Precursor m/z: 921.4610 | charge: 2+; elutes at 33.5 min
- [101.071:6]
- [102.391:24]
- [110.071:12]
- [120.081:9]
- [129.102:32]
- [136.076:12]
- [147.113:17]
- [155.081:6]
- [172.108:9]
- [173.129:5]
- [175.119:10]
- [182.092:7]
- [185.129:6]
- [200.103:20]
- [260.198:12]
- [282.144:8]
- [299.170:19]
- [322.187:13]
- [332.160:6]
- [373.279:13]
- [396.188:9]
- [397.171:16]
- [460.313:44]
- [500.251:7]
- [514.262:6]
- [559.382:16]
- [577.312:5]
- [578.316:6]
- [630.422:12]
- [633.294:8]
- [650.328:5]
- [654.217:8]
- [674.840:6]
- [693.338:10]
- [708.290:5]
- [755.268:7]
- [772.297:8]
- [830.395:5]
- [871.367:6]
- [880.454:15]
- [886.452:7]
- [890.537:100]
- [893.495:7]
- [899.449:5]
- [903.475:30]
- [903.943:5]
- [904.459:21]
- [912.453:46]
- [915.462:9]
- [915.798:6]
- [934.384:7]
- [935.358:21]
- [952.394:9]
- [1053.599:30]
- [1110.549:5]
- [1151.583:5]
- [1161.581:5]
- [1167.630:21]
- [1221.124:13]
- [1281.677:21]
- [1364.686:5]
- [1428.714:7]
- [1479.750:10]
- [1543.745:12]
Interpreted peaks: 890.537 is y8 | 912.453 is parent-H2O²⁺ | 460.313 is y4 | 129.102 is y1-H2O | 1053.599 is y9 | 1281.677 is y11 | 1167.630 is y10 | 935.358 is b8-NH3 | 200.103 is b2 | 299.170 is b3 | 147.113 is y1 | 397.171 is b4-NH3 | 559.382 is y5 | 373.279 is y3 | 260.198 is y2 | 630.422 is y6 | 1543.745 is y13 | 136.076 is imm. Y | 1479.750 is y13-CH4SO | 952.394 is b8 | 396.188 is b4-H2O | 172.108 is a2 | 282.144 is b3-NH3 | 772.297 is b7-NH3 | 1428.714 is y12 | 934.384 is b8-H2O | 182.092 is b2-H2O | 332.160 is int(PYA) | 101.071 is a1
Peptide: QAVDM(+15.99)NNYPYAVSLLK
Probability: 0.99
Lower-ranked matches: none close
PTMs: oxidation on M5; Calculated monoisotopic mass: 1840.9029 Da; Precursor mass error: +2.4 ppm; Share of listed intensity explained: 64%; Organism: Akkermansia muciniphila; Neutral mass: 1840.907 Da; Order not fixed by the main ion series: Q1-A2, P9-Y10

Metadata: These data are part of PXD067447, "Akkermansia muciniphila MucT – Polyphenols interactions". Derived from Akkermansia muciniphila ATCC BAA-835. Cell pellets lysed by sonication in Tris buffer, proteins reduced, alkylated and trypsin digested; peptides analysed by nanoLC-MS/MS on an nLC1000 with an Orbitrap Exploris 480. The sample: strain: MucT (ATCC BAA-835); material: cells; medium: basal medium; treatment: vehicle control; time: 12 h. Proteins were proteolysed with trypsin. Instrument: Orbitrap Exploris 480 (fragmentation by HCD).